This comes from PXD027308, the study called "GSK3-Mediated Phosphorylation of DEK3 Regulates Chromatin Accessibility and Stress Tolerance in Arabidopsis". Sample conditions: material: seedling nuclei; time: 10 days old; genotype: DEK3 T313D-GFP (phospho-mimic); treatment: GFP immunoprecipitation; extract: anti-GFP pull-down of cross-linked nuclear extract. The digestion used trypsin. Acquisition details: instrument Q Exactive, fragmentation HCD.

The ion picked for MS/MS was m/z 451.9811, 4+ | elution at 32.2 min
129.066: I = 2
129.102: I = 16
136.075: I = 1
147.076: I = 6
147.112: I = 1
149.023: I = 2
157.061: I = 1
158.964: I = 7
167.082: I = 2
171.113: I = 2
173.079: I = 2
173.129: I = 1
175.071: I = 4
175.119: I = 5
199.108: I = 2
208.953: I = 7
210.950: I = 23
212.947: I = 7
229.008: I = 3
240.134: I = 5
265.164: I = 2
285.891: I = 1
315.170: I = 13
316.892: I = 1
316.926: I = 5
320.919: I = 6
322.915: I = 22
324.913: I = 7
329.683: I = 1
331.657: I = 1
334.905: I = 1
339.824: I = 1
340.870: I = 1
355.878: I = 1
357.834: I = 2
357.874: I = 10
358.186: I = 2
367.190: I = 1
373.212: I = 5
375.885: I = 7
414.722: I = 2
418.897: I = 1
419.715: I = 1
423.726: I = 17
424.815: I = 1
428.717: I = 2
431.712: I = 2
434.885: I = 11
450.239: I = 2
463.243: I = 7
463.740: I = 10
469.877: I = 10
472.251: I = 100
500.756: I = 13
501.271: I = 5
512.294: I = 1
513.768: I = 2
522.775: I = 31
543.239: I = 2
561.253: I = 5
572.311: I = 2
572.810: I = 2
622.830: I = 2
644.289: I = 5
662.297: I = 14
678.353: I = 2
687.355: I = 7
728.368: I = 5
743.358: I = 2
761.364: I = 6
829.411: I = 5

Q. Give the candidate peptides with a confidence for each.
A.
1. SSEKETVTPTSERPTR	99%

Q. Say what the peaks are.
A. 147.08 = a2 | 157.06 = b2-H2O | 171.11 = int. TP-CO | 175.07 = b2 | 175.12 = y1 | 199.11 = int. TP | 265.16 = y4²⁺ | 315.17 = y8³⁺ | 329.68 = y5²⁺ | 331.66 = b6²⁺ | 414.72 = y7-H2O²⁺ | 423.73 = y7²⁺ | 431.71 = b8²⁺ | 463.24 = y8-H2O²⁺ | 463.74 = y8-NH3²⁺ | 472.25 = y8²⁺ | 501.27 = y13³⁺ | 512.29 = y4-NH3 | 513.77 = y9-H2O²⁺ | 522.78 = y9²⁺ | 543.24 = b5-H2O | 561.25 = b5 | 572.31 = y10²⁺ | 572.81 = y10²⁺ iso1 | 622.83 = y11²⁺ | 644.29 = b6-H2O | 662.30 = b6 | 678.35 = y12-H2O²⁺ | 687.36 = y12²⁺ | 728.37 = y6-NH3 | 743.36 = b7-H2O | 761.36 = b7 | 829.41 = y7-NH3

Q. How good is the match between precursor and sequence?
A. Theory gives m/z 451.9813; the error is then -0.5 ppm.

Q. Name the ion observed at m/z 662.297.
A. Peak at m/z 662.297, assigned b6: the first 6 residues (SSEKET), charge 1+.

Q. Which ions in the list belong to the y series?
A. y1, y4, y5, y7, y8, y9, y10, y11, y12 and y13.

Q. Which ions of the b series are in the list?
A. b2, b5, b6, b7 and b8.